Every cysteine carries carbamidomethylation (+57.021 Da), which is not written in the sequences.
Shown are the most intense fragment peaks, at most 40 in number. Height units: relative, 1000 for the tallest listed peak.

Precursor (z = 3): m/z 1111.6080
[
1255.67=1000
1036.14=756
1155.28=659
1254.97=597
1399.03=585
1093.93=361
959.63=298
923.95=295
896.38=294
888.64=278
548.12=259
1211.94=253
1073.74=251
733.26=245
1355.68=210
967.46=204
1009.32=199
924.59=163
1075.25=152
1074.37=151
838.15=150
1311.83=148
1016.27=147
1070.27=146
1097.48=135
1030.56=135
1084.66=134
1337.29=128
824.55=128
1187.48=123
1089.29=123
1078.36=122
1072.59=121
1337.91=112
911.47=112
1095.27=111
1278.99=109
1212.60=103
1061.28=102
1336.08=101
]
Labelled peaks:
- y17^2, 838.15
- y18^2 +T, 888.64
- y19^2 +A, 923.95
- y20^2 +A, 959.63
- y21^2 +I, 1016.27
- y22^2 +D, 1073.74
- y23^2 +Y, 1155.28
- y24^2 +L, 1211.94
- y25^2 +S, 1254.97
- y26^2 +L, 1311.83
- y27^2 +S, 1355.68
- y28^2 +S, 1399.03
- y31^3 +PLV, 1036.14
- b8, 824.55
- b9 +S, 911.47
- b11 +LY, 1187.48
Leading candidate: LNPLVSSLSLYDIAATPGVAADVSHINSPALVK 90%
PTMs: none | Elemental formula: C150H246N38O47 | Matched intensity: 51% | Backbone bonds with an ion: 13 of 32

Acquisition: Digestion enzyme: trypsin. Fragmentation technique: CID. Expect fragment mass errors of up to 0.5 m/z.